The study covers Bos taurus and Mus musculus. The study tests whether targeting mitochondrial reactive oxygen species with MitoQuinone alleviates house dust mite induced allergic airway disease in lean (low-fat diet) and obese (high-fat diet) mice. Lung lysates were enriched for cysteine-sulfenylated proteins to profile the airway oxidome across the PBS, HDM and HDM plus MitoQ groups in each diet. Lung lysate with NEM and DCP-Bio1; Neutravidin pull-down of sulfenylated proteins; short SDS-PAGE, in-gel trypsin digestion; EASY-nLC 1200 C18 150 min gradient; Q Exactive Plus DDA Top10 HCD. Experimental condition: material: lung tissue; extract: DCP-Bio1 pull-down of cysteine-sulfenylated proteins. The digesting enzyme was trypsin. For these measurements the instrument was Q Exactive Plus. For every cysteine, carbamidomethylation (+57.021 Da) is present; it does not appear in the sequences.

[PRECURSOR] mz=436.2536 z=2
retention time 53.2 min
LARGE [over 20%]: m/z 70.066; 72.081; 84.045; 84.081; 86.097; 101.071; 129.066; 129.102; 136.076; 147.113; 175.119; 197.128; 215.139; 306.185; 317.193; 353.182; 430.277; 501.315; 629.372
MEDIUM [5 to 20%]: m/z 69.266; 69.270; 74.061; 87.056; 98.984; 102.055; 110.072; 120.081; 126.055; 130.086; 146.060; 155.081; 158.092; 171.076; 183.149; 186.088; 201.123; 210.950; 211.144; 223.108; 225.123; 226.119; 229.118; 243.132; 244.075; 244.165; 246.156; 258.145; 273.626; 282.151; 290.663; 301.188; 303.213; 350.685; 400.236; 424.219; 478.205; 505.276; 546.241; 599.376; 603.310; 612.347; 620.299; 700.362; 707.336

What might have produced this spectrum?
EIQAIAAR (0.99)

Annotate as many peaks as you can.
84.045 = imm. E-H2O; 86.097 = imm. L/I; 101.071 = imm. Q; 102.055 = a1; 158.092 = y1-NH3; 175.119 = y1; 215.139 = a2; 225.123 = b2-H2O; 243.132 = b2; 246.156 = y2; 317.193 = y3; 353.182 = b3-H2O; 424.219 = b4-H2O; 430.277 = y4; 501.315 = y5; 612.347 = y6-NH3; 629.372 = y6

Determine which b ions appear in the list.
b2.